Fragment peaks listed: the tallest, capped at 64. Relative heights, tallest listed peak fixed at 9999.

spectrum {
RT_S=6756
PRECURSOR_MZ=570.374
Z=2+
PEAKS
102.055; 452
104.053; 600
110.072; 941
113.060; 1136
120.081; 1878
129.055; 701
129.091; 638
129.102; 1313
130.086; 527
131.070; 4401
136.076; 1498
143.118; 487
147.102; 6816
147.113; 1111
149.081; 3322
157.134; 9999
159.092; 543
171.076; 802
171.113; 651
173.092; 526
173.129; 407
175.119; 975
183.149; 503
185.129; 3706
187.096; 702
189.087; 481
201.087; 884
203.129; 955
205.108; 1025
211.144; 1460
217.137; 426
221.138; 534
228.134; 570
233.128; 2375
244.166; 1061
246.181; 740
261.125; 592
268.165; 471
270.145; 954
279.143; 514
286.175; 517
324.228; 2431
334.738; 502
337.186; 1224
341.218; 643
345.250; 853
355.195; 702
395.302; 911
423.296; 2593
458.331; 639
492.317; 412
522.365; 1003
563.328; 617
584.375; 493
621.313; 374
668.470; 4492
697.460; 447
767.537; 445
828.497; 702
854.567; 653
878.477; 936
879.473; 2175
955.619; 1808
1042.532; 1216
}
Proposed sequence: AITSVPLLVVK [99%]
Elemental formula: C54H98N12O14 | Share of listed intensity explained: 41% | Protein's organism: Chlamydomonas reinhardtii | Order taken from the database: A1-I2, P6-L7
Assigned peaks:
  129.102 y(1)-18
  130.086 y(1)-17
  147.113 y(1)
  157.134 a(2)
  185.129 b(2)
  246.181 y(2)
  268.165 b(3)-18
  286.175 b(3)
  324.228 internal-PLL
  334.738 y(6)^2
  345.250 y(3)
  355.195 b(4)-18
  423.296 internal-VPLL
  458.331 y(4)
  522.365 internal-PLLVV
  668.470 y(6)
  767.537 y(7)
  854.567 y(8)
  955.619 y(9)

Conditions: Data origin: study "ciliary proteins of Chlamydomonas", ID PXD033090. The sample is from Chlamydomonas reinhardtii. Conditions of this sample: strain: 21gr (CC-1690, mt+); genotype: wild type; material: cilia. Digestion was done with trypsin. The peptide ions were fragmented by HCD; the mass spectrometer was Q Exactive HF.